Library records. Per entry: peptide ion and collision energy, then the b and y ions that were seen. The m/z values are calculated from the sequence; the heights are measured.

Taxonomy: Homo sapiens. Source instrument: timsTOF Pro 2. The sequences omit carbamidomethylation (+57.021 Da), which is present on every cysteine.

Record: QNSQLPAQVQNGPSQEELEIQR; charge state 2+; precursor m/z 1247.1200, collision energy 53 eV
303.178 | 0.758 (y2)
416.262 | 0.839 (y3)
458.199 | 1.000 (b4)
545.304 | 0.470 (y4)
571.283 | 0.731 (b5)
658.388 | 0.248 (y5)
739.373 | 0.456 (b7)
787.431 | 0.195 (y6)
916.473 | 0.376 (y7)
966.500 | 0.510 (b9)
1094.559 | 0.342 (b10)
1208.602 | 0.490 (b11)
1228.617 | 0.409 (y10)
1527.740 | 0.376 (y13)

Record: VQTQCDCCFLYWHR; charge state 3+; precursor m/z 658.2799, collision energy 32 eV
461.240 | 0.616 (y6++)
498.257 | 0.251 (y3)
617.271 | 0.441 (b5)
661.320 | 0.972 (y4)
678.784 | 0.768 (y9++)
732.298 | 0.284 (b6)
758.800 | 0.716 (y10++)
774.405 | 0.436 (y5)
822.829 | 0.417 (y11++)
873.353 | 1.000 (y12++)
921.473 | 0.322 (y6)
937.382 | 0.536 (y13++)
1081.504 | 0.645 (y7)
1241.534 | 0.488 (y8)

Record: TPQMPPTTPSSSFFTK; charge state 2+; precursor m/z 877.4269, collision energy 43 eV
248.160 | 1.000 (y2)
327.166 | 0.384 (b3)
458.207 | 0.911 (b4)
542.297 | 0.315 (y4)
716.361 | 0.355 (y6)
753.360 | 0.261 (b7)
803.393 | 0.330 (y7)
854.408 | 0.345 (b8)
900.446 | 0.493 (y8)
1001.494 | 0.187 (y9)
1102.542 | 0.389 (y10)
1199.594 | 0.365 (y11)
1296.647 | 0.453 (y12)
1427.688 | 0.241 (y13)
1555.746 | 0.340 (y14)

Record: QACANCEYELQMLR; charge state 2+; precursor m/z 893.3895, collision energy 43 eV
419.243 | 0.460 (y3)
431.171 | 1.000 (b4)
545.214 | 0.324 (b5)
547.302 | 0.818 (y4)
660.386 | 0.233 (y5)
705.244 | 0.545 (b6)
789.429 | 0.341 (y6)
834.287 | 0.659 (b7)
952.492 | 0.750 (y7)
1081.535 | 0.665 (y8)
1126.393 | 0.506 (b9)
1241.565 | 0.273 (y9)
1355.608 | 0.432 (y10)
1426.645 | 0.290 (y11)
1586.676 | 0.574 (y12)

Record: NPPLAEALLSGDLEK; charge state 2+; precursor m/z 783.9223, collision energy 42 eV
389.239 | 0.674 (y3)
493.277 | 0.214 (b5)
504.266 | 0.607 (y4)
561.288 | 0.624 (y5)
648.320 | 0.713 (y6)
693.357 | 0.371 (b7)
761.404 | 0.483 (y7)
806.441 | 0.354 (b8)
874.488 | 0.573 (y8)
919.525 | 0.753 (b9)
945.525 | 0.348 (y9)
1006.557 | 1.000 (b10)
1074.568 | 0.332 (y10)
1145.605 | 0.337 (y11)
1355.742 | 0.562 (y13)

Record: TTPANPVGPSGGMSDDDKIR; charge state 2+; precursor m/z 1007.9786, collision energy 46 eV
582.288 | 0.830 (b6)
646.352 | 0.800 (y5)
848.411 | 0.452 (y7)
1036.473 | 1.000 (y9)
1277.579 | 0.259 (y12)
1334.600 | 0.304 (y13)
1530.722 | 0.504 (y15)

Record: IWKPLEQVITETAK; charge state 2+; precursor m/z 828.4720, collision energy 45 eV
300.171 | 0.879 (b2)
428.266 | 0.660 (b3)
448.240 | 0.456 (y4)
525.318 | 0.801 (b4)
549.288 | 1.000 (y5)
638.402 | 0.298 (b5)
662.372 | 0.345 (y6)
761.440 | 0.675 (y7)
767.445 | 0.414 (b6)
889.499 | 0.471 (y8)
895.504 | 0.414 (b7)
994.572 | 0.555 (b8)
1018.542 | 0.246 (y9)
1107.656 | 0.278 (b9)
1131.626 | 0.246 (y10)
1228.678 | 0.665 (y11)
1356.773 | 0.387 (y12)